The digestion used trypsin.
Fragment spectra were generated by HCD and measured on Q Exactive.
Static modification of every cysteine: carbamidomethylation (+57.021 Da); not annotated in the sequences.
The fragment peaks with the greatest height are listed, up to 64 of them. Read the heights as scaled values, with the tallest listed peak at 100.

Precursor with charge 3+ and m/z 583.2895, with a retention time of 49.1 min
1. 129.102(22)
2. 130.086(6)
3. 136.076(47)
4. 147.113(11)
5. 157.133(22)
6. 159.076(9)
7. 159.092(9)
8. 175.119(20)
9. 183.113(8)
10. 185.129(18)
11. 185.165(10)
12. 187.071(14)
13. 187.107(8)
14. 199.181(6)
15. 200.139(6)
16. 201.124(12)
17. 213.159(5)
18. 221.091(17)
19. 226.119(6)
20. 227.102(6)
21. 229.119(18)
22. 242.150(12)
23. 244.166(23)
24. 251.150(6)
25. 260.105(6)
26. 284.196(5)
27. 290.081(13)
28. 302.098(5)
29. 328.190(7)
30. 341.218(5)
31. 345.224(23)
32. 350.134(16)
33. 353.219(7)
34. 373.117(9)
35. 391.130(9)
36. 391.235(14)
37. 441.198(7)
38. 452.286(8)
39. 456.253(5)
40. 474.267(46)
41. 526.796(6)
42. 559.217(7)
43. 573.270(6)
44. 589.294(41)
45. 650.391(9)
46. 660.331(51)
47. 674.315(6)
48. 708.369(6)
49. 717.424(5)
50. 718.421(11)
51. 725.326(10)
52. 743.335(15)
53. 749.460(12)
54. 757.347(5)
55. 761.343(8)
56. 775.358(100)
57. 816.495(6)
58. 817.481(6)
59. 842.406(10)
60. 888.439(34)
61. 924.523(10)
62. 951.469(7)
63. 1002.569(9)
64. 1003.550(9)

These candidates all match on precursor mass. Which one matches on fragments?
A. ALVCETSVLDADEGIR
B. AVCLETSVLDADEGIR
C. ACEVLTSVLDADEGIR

A: ALVCETSVLDADEGIR. b and y ions that find a matching peak: 12 for A, 10 for B and 10 for C.

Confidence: 99%
Peak assignments:
- 157.133: a2
- 159.076: internal DA-CO
- 175.119: y1
- 185.129: b2
- 185.165: internal LV-CO
- 187.071: internal DA
- 187.107: internal SV
- 201.124: internal LD-CO
- 213.159: internal LV
- 229.119: internal LD
- 260.105: internal VC
- 284.196: b3
- 290.081: internal CE
- 302.098: internal DAD
- 345.224: y3
- 373.117: internal CET-H2O
- 391.130: internal CET
- 456.253: y4-H2O
- 474.267: y4
- 573.270: b5
- 589.294: y5
- 660.331: y6
- 674.315: b6
- 743.335: b7-H2O
- 757.347: y7-H2O
- 761.343: b7
- 775.358: y7
- 842.406: b8-H2O
- 888.439: y8